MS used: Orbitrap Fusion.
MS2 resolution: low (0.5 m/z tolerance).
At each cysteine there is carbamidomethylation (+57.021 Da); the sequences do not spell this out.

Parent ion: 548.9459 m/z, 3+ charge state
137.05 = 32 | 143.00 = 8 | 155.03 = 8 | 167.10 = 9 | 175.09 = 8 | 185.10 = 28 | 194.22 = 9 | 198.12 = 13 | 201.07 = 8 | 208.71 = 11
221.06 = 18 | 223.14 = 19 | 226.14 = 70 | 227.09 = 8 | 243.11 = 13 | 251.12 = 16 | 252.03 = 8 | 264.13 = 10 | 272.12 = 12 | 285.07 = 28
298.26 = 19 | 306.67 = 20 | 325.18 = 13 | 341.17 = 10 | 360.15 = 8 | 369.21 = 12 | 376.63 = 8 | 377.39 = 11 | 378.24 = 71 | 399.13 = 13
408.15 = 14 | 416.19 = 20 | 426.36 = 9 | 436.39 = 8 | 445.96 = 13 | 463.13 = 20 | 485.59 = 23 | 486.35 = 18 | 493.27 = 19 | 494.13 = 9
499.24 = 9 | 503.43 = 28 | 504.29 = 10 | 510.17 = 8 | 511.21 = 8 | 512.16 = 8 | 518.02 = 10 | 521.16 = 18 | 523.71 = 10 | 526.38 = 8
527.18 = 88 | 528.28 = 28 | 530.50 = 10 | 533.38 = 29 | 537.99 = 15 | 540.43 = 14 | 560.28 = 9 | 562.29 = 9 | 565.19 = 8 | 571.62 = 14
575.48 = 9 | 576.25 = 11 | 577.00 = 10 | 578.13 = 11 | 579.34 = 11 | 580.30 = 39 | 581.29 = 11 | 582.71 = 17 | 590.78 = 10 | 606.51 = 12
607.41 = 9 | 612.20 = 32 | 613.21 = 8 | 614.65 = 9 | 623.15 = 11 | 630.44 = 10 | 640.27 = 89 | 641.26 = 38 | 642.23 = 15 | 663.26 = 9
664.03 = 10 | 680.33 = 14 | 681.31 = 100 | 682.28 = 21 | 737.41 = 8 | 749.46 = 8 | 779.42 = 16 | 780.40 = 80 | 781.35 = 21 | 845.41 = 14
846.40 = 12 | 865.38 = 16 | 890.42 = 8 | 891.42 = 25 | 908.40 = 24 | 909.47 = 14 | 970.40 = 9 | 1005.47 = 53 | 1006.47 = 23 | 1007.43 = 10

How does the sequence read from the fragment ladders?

Neutral mass 1643.816 Da (precursor m/z 548.9459, 3+).

y ions read from the C-terminal end; the starting point is water plus a proton (19.018):
y(n) 185.10: +166.08 = a gap, not read here
y(n) 378.24: +193.14 = a gap, not read here
y(n) 493.27: +115.03 = D
y(n) 580.30: +87.03 = S
y(n) 681.31: +101.01 = T
y(n) 780.40: +99.09 = V
y(n) 908.40: +128.00 = K/Q
y(n) 1005.47: +97.07 = P
From: last y ion; to: whole peptide (MH+); difference: 639.35 = a gap, not read here

Starting from a proton (1.007), the b series reads from the N-terminus:
b2 285.07: +284.06 = tentatively F + H, or H + M(+15.99), or K/Q + R, order unknown
b3 399.13: +114.06 = N
b4 527.18: +128.05 = K/Q
b5 640.27: +113.09 = L/I
b7 865.38: +225.11 = tentatively K/Q + P, order unknown

Reading, N- to C-terminus: <gap 284.06>N(K/Q)LP(K/Q)VTSD<gap 193.14><gap 166.08> (unresolved stretches are given as masses). L = Leu or Ile.

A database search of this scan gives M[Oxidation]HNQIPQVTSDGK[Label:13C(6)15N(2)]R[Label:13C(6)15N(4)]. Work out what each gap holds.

M[Oxidation]H weighs 284.094, for the gap of 284.06.
GK[Label:13C(6)15N(2)] weighs 193.131, for the gap of 193.14.
R[Label:13C(6)15N(4)] weighs 166.109, for the gap of 166.08.
The peptide's calculated mass is 1643.817 Da.

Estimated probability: 99%
Fragment assignments:
m/z 143.00: b(2)^2
m/z 167.10: y(1)-18
m/z 185.10: y(1)
m/z 264.13: b(4)^2
m/z 285.07: b(2)
m/z 369.21: b(6)^2
m/z 378.24: y(3)
m/z 399.13: b(3)
m/z 493.27: y(4)
m/z 503.43: y(9)^2
m/z 510.17: b(4)-17
m/z 527.18: b(4)
m/z 528.28: b(4)+i
m/z 533.38: b(9)^2
m/z 562.29: y(5)-18
m/z 580.30: y(5)
m/z 581.29: y(5)+i
m/z 640.27: b(5)
m/z 641.26: b(5)+i
m/z 681.31: y(6)
m/z 682.28: y(6)+i
m/z 749.46: y(13)^2
m/z 780.40: y(7)
m/z 781.35: y(7)+i
m/z 865.38: b(7)
m/z 908.40: y(8)
m/z 909.47: y(8)+i
m/z 1005.47: y(9)
m/z 1006.47: y(9)+i